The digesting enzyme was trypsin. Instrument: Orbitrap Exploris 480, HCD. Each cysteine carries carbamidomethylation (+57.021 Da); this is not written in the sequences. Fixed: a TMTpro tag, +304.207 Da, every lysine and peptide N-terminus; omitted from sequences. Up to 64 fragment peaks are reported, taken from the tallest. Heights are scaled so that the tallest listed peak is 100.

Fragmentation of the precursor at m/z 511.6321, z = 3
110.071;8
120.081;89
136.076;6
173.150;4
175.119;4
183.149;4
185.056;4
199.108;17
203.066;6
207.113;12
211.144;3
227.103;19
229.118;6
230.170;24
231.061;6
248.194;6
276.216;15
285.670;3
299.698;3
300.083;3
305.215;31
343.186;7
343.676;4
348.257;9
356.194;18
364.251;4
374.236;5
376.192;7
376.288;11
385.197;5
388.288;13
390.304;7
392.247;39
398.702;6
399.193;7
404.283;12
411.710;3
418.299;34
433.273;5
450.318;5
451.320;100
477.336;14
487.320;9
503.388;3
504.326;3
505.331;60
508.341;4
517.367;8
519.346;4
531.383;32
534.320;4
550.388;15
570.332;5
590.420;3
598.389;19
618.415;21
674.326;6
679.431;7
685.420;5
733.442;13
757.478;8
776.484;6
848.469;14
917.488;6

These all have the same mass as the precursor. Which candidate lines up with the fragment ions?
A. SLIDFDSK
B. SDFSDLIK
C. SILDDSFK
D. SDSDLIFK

Candidate C: SILDDSFK.

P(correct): 0.99
Annotation: y1 = 451.320 | y2 = 598.389 | y2 2+ = 299.698 | y3 = 685.420 | b1 = 392.247 | b2 = 505.331 | b3 = 618.415 | b4 = 733.442 | b5 = 848.469 | b2-H2O = 487.320 | b6-H2O = 917.488 | a1 = 364.251 | a2 = 477.336 | a3 = 590.420 | int. DS-H2O = 185.056 | int. DS = 203.066 | int. LD = 229.118 | int. DD = 231.061 | immonium F = 120.081 | intact tag = 305.215